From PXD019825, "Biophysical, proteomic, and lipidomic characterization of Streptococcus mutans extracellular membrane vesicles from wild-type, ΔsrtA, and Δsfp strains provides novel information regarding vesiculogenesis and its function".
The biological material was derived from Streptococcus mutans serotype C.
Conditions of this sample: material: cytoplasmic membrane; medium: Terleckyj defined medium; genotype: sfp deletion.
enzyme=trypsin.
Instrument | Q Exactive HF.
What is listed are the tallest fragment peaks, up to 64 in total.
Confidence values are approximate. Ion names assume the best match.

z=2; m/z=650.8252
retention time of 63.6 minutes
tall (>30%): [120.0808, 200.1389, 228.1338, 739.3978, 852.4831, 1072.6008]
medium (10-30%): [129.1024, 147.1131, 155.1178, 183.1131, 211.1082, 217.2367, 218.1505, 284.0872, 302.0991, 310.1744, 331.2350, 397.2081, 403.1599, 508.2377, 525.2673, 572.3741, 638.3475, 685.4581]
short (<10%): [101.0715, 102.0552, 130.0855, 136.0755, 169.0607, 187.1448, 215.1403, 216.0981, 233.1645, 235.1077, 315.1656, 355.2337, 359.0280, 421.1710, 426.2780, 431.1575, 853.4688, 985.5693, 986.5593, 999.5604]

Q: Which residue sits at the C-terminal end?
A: Lysine (K)

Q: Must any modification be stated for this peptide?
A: None.

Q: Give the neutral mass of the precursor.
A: Using (m/z − 1.00728) × 2, the mass is 1299.636 Da.

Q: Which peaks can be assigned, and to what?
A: 147.1131 y1 +K, 310.1744 y2 +Y, 397.2081 y3 +S, 525.2673 y4 +Q, 638.3475 y5 +I, 739.3978 y6 +T, 852.4831 y7 +I, 999.5604 y8 +F, 302.0991 b3 +EGD, 129.1024 y1-H2O, 130.0855 y1-NH3, 508.2377 y4-NH3, 169.0607 b2-H2O, 284.0872 b3-H2O, 431.1575 b4-H2O, 102.0552 a1, 187.1448 internal IT-CO, 215.1403 internal IT, 216.0981 internal QS, 101.0715 Q immonium, 120.0808 F immonium, 136.0755 Y immonium

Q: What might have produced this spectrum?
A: EGDFITIQSYK
Conf.: very strong

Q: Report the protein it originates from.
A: Nucleoside triphosphate/diphosphate phosphatase (SMU_1781, Q8DSK1), residues 6 to 16.

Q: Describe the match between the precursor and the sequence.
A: The error is +0.9 ppm relative to the theoretical m/z of 650.8246.

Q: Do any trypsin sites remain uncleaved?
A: No.